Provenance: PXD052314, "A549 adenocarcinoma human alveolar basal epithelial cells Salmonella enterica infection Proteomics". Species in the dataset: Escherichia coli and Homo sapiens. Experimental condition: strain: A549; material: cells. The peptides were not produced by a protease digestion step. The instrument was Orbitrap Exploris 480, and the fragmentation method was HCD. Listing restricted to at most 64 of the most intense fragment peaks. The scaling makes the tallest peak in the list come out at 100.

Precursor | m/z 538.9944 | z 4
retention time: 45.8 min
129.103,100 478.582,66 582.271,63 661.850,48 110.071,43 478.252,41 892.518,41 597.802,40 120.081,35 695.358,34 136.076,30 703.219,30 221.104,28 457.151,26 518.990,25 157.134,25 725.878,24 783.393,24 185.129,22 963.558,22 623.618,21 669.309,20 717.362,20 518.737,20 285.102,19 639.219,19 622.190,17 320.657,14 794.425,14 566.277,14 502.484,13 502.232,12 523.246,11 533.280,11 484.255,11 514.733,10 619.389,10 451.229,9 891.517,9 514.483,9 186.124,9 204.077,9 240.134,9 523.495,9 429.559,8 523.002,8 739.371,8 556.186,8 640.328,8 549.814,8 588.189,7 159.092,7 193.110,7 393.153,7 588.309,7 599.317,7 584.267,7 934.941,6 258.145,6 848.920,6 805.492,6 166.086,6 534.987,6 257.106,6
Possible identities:
  M(ox)HGDMDQKERDVIMREF: 0.99
Share of listed intensity explained: 48%; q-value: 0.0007; From protein: Eukaryotic initiation factor 4A-I (EIF4A1, P60842); Residues whose order the peaks leave open: G3-D4, R10-D11, R15-E16
Fragment assignments:
582.271,y4
661.850,y10(2+)
110.071,immonium H
597.802,y9(2+)
120.081,immonium F
695.358,y5
703.219,b6
221.104,b2-CH4SO
457.151,b4
725.878,y11(2+)
783.393,y12(2+)
669.309,y16(3+)
717.362,y11-NH3(2+)
285.102,b2
639.219,b6-CH4SO
794.425,y6
566.277,y13(3+)
533.280,y8(2+)
484.255,y11(3+)
451.229,y3
240.134,int KE-H2O
588.189,b5
393.153,b4-CH4SO
934.941,y15(2+)
258.145,int KE
848.920,y13(2+)
166.086,y1
257.106,a2